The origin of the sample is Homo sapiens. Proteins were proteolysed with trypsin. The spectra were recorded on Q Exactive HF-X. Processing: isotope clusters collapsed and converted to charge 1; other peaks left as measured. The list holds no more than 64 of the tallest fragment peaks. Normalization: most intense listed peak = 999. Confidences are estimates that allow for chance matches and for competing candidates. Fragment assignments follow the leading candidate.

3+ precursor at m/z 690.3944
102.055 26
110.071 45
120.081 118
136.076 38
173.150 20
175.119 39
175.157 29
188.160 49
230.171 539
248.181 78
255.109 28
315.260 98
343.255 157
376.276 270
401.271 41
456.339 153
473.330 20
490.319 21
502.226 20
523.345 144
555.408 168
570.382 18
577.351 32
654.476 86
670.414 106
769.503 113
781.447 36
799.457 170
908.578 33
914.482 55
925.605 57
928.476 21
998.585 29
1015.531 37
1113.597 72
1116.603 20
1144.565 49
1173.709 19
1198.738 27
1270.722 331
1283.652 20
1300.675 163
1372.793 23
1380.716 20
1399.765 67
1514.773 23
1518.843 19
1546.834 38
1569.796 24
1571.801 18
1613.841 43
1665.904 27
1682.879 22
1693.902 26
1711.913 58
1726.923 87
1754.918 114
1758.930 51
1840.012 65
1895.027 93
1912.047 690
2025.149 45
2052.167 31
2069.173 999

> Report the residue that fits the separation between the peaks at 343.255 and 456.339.
Gap 113.084: leucine or isoleucine (L/I), residue mass 113.084.

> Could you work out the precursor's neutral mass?
(m/z − 1.00728) × 3 = 2068.161 Da.

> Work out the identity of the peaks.
y1 +K(tmt) at 376.276, y2 +F at 523.345, y3 +F at 670.414, y4 +E at 799.457, y5 +D at 914.482, y6 +T at 1015.531, y7 +E at 1144.565, y8 +R at 1300.675, y10 +VD at 1514.773, y11 +V at 1613.841, y12 +L at 1726.923, b1 +(tmt)-L at 343.255, b2 +L at 456.339, b3 +V at 555.408, b4 +V at 654.476, b5 +D at 769.503, b6 +R at 925.605, b9 +ETD at 1270.722, b10 +E at 1399.765, b11 +F at 1546.834, b12 +F at 1693.902, y4-H2O at 781.447, y8-NH3 at 1283.652, b6-NH3 at 908.578, a1 at 315.260, a11 at 1518.843, a12 at 1665.904, precursor at 2069.173, DRET internal at 502.226, imm. E at 102.055, imm. F at 120.081, intact tag at 230.171

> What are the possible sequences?
1) (tmt)-LLVVDRETDEFFK(tmt), 0.99

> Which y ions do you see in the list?
y1, y2, y3, y4, y5, y6, y7, y8, y10, y11 and y12.

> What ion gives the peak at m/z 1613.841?
At m/z 1613.841: y11, corresponding to the last 11 residues (VVDRETDEFFK), charge 1+.